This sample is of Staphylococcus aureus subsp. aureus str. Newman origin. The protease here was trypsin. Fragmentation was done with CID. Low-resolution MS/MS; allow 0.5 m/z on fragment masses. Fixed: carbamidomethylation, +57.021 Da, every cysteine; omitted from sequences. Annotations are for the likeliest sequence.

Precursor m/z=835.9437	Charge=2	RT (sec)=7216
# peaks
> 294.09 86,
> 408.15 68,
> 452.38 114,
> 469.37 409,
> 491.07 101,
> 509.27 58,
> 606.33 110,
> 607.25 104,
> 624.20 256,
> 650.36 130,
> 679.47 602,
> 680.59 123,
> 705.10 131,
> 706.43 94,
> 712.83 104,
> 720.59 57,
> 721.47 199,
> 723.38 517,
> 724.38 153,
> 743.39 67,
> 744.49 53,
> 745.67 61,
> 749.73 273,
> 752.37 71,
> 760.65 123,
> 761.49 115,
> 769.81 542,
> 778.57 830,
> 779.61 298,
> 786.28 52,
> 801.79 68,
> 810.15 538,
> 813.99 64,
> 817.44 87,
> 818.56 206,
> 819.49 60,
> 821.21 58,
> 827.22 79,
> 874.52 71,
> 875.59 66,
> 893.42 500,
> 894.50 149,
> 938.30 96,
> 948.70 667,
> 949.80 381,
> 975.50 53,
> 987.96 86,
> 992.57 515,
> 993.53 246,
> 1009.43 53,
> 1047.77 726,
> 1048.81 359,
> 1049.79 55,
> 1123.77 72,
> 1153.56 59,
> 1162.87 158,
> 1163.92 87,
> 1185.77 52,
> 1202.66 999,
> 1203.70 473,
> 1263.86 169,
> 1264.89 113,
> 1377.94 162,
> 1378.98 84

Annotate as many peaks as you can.
294.09 = y2+, 408.15 = y3+, 509.27 = y4+, 624.20 = y5+, 723.38 = y6+, 893.42 = y8+, 992.57 = y9+, 1202.66 = y11+, 469.37 = b4+, 679.47 = b6+, 778.57 = b7+, 948.70 = b9+, 1047.77 = b10+, 1162.87 = b11+, 1263.86 = b12+, 1377.94 = b13+, 606.33 = y5-H2O+, 975.50 = y9-NH3+, 452.38 = b4-NH3+, 818.56 = b8-NH3+, 760.65 = b7-H2O+ or b14-H2O++, 827.22 = prec-H2O++, 680.59 = b6+ M+1, 724.38 = y6+ M+1, 779.61 = b7+ M+1, 819.49 = b8-NH3+ M+1, 894.50 = y8+ M+1, 949.80 = b9+ M+1, 993.53 = y9+ M+1, 1048.81 = b10+ M+1, 1163.92 = b11+ M+1, 1203.70 = y11+ M+1, 1264.89 = b12+ M+1, 1378.98 = b13+ M+1

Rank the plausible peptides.
KLNIPIVGIVDTNCD
Conf.: 0.99
Close rivals: none

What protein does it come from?
Small ribosomal subunit protein uS2 (rpsB, A6QGF6), residues 178 to 192.

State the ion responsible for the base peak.
What appears at m/z 1202.66 is y11+, namely the last 11 residues (PIVGIVDTNCD), charge 1+.

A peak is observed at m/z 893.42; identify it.
mz=893.42; ion=y8+; description=the last 8 residues (GIVDTNCD), charge 1+